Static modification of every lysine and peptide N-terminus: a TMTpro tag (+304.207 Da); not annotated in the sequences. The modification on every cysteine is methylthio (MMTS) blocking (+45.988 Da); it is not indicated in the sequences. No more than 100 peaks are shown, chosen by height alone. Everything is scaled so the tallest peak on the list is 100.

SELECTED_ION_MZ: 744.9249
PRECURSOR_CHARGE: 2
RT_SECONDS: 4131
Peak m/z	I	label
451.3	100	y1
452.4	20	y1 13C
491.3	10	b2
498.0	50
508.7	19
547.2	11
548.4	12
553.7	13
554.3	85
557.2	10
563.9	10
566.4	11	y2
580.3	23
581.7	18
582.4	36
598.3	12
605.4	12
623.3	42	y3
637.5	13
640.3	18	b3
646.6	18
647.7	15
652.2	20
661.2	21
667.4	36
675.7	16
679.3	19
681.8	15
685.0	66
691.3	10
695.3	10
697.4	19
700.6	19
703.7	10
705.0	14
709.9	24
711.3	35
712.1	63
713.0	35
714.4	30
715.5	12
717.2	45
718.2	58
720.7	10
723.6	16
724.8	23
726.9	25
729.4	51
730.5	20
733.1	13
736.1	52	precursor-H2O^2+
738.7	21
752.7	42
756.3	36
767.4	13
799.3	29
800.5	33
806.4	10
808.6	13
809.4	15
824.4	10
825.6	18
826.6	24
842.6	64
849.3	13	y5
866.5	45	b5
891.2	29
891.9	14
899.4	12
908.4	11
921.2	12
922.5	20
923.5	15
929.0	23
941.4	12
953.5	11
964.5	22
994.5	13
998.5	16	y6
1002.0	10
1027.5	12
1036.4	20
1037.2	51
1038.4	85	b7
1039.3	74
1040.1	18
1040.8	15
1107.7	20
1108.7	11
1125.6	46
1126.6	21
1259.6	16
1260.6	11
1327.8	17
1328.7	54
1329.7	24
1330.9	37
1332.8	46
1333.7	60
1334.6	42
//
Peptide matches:
* SVCLIGDK: 90%
Chemical formula: C52[13C]14H115N11[15N]4O18S2; Error: +1.0 ppm; Explained intensity: 16%; Backbone bonds with an ion: 5 of 7; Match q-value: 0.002; Source protein: SWI/SNF-related matrix-associated actin-dependent regulator of chromatin subfamily A member 5 (SMARCA5, O60264); Neutral mass: 1487.835 Da

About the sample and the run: The sample analysed here came from Homo sapiens. Recorded for this sample: strain: neuroblastoma cell line expressing inducible ALK-BirA*; material: cells; extract: streptavidin pull-down of biotinylated proteins. Enzyme: trypsin. Mass spectrometer Orbitrap Fusion Lumos, fragmentation CID. Low-resolution MS/MS; allow 0.5 m/z on fragment masses.